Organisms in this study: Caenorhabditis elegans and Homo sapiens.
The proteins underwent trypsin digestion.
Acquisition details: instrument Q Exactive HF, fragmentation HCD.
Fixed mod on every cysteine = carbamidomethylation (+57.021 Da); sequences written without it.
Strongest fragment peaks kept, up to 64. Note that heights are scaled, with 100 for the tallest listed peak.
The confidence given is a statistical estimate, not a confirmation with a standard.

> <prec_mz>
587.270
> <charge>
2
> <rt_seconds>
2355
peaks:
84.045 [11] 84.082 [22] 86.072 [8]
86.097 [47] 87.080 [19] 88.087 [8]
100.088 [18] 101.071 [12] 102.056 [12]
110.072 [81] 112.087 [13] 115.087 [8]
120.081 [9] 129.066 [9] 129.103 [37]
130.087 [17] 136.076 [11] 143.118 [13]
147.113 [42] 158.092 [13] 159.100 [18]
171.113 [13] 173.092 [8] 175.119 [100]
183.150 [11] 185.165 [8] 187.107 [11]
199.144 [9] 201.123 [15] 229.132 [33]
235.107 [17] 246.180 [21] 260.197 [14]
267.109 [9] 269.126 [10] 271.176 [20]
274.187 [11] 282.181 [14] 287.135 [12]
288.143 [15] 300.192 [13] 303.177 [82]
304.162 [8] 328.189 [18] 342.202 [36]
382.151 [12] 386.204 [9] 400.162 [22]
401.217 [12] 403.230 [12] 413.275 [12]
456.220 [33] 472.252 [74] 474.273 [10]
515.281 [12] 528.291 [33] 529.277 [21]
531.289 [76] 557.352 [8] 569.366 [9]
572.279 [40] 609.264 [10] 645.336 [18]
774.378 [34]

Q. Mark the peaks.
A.
175.12 y1 +R
303.18 y2 +Q
531.29 y4 +LD
645.34 y5 +N
774.38 y6 +E
456.22 y7(2+) +H
400.16 b3 +DFH
158.09 y1-17
382.15 b3-18
235.11 a2
84.05 Imm-E-18
86.10 Imm-L/I
101.07 Imm-Q
102.06 Imm-E
110.07 Imm-H
112.09 Imm-R-17
120.08 Imm-F

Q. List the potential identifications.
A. DFHENLDQR (confidence 99%)

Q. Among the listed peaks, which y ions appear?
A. y1, y2, y4, y5, y6 and y7.